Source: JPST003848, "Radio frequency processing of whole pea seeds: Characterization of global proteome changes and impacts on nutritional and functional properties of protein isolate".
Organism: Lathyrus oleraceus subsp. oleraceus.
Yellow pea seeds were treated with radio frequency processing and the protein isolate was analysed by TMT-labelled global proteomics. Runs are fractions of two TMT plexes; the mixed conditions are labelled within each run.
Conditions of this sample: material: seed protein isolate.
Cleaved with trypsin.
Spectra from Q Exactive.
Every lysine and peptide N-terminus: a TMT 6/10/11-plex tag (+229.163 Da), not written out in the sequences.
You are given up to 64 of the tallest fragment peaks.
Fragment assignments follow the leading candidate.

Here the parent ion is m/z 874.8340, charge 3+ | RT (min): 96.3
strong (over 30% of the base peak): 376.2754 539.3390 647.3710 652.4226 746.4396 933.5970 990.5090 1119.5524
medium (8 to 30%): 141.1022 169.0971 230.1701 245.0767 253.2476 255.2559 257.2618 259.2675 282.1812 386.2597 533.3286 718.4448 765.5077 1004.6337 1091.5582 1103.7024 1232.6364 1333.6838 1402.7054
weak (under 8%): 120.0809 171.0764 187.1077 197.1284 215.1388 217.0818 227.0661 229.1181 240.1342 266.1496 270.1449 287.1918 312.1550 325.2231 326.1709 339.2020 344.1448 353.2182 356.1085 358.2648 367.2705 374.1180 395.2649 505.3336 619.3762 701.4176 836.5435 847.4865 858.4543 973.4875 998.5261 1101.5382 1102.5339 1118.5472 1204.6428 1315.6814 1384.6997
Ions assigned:
y1 +K: 376.2754
y2 +Y: 539.3390
y3 +L: 652.4226
y4 +I: 765.5077
y5 +A: 836.5435
y6 +P: 933.5970
y7 +A: 1004.6337
y8 +V: 1103.7024
b1 +G: 287.1918
b2 +V: 386.2597
b3 +F: 533.3286
b4 +N: 647.3710
b5 +V: 746.4396
b7 +ED: 990.5090
b8 +E: 1119.5524
b9 +I: 1232.6364
b10 +T: 1333.6838
b6-NH3: 858.4543
b7-NH3: 973.4875
b8-H2O: 1101.5382
b8-NH3: 1102.5339
b10-H2O: 1315.6814
b11-H2O: 1402.7054
a2: 358.2648
a3: 505.3336
a4: 619.3762
a5: 718.4448
a8: 1091.5582
a9: 1204.6428
internal AP-CO: 141.1022
internal AP: 169.0971
internal SV: 187.1077
internal IT-H2O: 197.1284
internal IT: 215.1388
internal ED-CO: 217.0818
internal ED-H2O: 227.0661
internal VE: 229.1181
internal APA: 240.1342
internal ED: 245.0767
internal PAI: 282.1812
internal VAPA: 339.2020
internal VED: 344.1448
internal APAI: 353.2182
internal EDE-H2O: 356.1085
internal EDE: 374.1180
internal PAIL: 395.2649
imm(F): 120.0809
intact tag: 230.1701
Ranked matches:
1) GVFNVEDEITSVVAPAILYK - 99%
PTMs: only the fixed ones | Formula: C116[13C]8H198N24[15N]2O35 | Theoretical neutral mass: 2621.4722 Da | Precursor mass error: +3.0 ppm | Bond coverage: 17 of 19 | Order taken from the database: E6-D7, S11-V12